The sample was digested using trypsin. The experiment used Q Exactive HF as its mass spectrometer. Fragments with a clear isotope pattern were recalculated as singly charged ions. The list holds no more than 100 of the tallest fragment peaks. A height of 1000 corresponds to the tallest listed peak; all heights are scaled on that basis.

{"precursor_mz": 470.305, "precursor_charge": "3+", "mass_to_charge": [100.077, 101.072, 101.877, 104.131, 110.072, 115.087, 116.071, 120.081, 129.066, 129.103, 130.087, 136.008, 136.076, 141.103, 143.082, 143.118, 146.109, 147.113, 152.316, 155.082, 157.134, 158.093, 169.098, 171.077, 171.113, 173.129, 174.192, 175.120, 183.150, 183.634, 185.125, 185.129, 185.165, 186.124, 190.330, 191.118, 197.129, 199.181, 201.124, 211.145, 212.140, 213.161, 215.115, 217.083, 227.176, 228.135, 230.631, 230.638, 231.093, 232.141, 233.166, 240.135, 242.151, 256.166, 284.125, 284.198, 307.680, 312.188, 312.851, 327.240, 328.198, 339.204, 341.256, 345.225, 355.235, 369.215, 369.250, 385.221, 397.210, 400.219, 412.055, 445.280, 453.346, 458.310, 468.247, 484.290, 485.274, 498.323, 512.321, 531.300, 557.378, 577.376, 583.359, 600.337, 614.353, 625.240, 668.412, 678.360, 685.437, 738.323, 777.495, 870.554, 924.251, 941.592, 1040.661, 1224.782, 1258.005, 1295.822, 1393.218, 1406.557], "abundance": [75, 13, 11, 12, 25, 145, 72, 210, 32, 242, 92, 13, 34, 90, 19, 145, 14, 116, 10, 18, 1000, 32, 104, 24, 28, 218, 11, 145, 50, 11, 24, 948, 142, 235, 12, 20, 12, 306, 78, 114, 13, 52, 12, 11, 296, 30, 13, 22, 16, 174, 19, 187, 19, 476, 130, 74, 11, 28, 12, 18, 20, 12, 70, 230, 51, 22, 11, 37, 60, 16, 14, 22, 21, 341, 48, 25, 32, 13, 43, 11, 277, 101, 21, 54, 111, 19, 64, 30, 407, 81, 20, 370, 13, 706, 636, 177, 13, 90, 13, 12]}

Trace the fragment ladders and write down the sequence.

Precursor m/z 470.305 at 3+ works out to 1407.893 Da neutral mass.

y series (read from the C-terminus; start 19.018, water plus a proton):
y1 175.120: +156.102 = R
y2 232.141: +57.021 = G
y3 345.225: +113.084 = L/I
y4 458.310: +113.085 = L/I
y5 557.378: +99.068 = V
y6 685.437: +128.059 = Q
y7 870.554: +185.117 = K(+57.02)
y8 941.592: +71.038 = A
y9 1040.661: +99.069 = V
y11 1224.782: +184.121 = a gap consistent with A + L/I
y12 1295.822: +71.040 = A
The last y ion falls 113.08 short of MH+, which corresponds to L/I

b ladder, starting at 1.007 for a proton, read from the N-terminus:
b2 185.129: +184.122 = a gap consistent with A + L/I
b3 256.166: +71.037 = A
b4 369.250: +113.084 = L/I

The peptide comes out as LAAIVAK(cam)QVLLGR, calculated mass 1407.893 Da. The steps do not tell L from I, so the letters chosen there are not shown by the ladders.

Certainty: 0.90
Annotated peaks: 175.120 [y(1)]; 232.141 [y(2)]; 345.225 [y(3)]; 458.310 [y(4)]; 557.378 [y(5)]; 685.437 [y(6)]; 870.554 [y(7)]; 941.592 [y(8)]; 1040.661 [y(9)]; 577.376 [y(10)²⁺]; 1224.782 [y(11)]; 1295.822 [y(12)]; 185.129 [b(2)]; 256.166 [b(3)]; 369.250 [b(4)]; 158.093 [y(1)-NH3]; 215.115 [y(2)-NH3]; 328.198 [y(3)-NH3]; 668.412 [y(6)-NH3]; 512.321 [y(9)-NH3²⁺]; 157.134 [a(2)]; 341.256 [a(4)]; 115.087 [AA-CO internal]; 143.082 [AA internal]; 143.118 [VA-CO internal]; 171.113 [VA internal]; 185.165 [IV-CO internal]; 199.181 [LL-CO internal]; 213.161 [IV internal]; 227.176 [LL internal]; 228.135 [QV internal]; 284.198 [AIV internal]; 355.235 [AAIV internal]; 385.221 [AK(cam)Q internal]; 484.290 [VAK(cam)Q internal]; 101.072 [imm Q]